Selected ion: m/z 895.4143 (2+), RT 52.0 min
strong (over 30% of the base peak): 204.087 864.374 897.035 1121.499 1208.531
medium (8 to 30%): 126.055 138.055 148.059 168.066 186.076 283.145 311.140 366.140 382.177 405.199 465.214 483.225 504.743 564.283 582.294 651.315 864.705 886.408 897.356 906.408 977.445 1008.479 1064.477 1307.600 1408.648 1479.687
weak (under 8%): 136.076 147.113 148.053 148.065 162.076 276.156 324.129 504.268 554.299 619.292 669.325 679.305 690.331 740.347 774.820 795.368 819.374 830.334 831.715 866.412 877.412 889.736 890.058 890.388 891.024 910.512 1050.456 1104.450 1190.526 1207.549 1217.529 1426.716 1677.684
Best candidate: YFATVSGSASEAN[Deamidated]VEEK [high, 99%]
PTMs: deamidation on N13
Calculated mass: 1788.8054 Da
Error: +4.8 ppm
Matched intensity: 55%
Observed mass: 1788.814 Da
Order taken from the database: Y1-F2
Peak identities:
- y1 +K, 147.113
- y2 +E, 276.156
- y3 +E, 405.199
- y4 +V, 504.268
- y5 +N[Deamidated], 619.292
- y6 +A, 690.331
- y7 +E, 819.374
- y8 +S, 906.408
- y9 +A, 977.445
- y10 +S, 1064.477
- y11 +G, 1121.499
- y12 +S, 1208.531
- y13 +V, 1307.600
- y14 +T, 1408.648
- y15 +A, 1479.687
- y15^2, 740.347
- b2 +YF, 311.140
- b3 +A, 382.177
- b4 +T, 483.225
- b5 +V, 582.294
- b6 +S, 669.325
- y12-H2O, 1190.526
- b4-H2O, 465.214
- b5-H2O, 564.283
- b6-H2O, 651.315
- b8-H2O, 795.368
- b9-H2O, 866.412
- a2, 283.145
- a5, 554.299
- parent-H2O^2, 886.408
- imm. Y, 136.076

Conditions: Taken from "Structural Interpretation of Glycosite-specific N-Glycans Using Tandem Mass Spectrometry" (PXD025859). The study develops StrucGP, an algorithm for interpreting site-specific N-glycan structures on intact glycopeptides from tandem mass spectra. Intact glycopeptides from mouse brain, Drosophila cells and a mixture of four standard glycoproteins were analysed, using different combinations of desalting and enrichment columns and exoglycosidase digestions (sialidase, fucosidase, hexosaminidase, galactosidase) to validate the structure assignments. The protein sample was treated with trypsin for digestion. Fragmentation: HCD; instrument: Orbitrap Fusion Lumos.